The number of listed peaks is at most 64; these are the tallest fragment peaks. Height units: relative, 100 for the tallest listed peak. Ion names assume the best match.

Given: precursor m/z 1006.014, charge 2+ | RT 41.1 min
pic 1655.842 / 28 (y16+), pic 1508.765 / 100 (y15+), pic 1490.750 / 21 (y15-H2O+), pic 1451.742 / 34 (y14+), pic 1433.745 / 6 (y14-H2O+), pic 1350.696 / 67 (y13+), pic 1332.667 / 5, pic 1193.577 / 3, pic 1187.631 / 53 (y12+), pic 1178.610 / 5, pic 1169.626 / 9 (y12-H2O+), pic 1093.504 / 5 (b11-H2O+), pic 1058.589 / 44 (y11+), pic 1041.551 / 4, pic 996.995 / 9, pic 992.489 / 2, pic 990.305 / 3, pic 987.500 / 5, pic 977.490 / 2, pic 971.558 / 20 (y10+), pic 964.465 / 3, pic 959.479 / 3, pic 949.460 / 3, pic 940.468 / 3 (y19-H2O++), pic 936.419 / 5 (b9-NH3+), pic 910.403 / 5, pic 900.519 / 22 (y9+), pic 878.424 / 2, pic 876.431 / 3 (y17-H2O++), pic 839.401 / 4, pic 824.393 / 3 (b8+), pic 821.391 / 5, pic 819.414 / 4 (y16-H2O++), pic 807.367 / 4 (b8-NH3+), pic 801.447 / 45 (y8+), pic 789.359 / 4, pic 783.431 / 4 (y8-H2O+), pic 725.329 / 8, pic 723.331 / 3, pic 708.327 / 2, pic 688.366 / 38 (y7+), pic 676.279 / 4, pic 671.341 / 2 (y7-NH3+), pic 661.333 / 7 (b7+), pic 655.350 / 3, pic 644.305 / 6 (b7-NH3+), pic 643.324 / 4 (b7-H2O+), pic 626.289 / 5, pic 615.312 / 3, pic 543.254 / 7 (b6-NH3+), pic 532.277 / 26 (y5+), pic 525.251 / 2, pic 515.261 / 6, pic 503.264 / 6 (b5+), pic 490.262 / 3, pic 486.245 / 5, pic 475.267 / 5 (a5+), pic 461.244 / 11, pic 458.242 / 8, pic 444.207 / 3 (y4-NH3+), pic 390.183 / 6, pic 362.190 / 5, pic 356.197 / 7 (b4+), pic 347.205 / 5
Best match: IAGNFGTYESAVLGVANAEK (0.99)
Mods: none
Elemental formula: C89H139N23O30
Monoisotopic mass: 2010.0058 Da
Share of listed intensity explained: 80%
Observed mass: 2010.013 Da

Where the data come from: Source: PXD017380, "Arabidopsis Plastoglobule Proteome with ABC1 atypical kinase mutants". The sample was obtained from Arabidopsis thaliana. Sample details: strain: Col-0; time: 2.5 weeks growth; medium: soil, 16 hour photoperiod. Cleaved with trypsin. Source instrument: Q Exactive.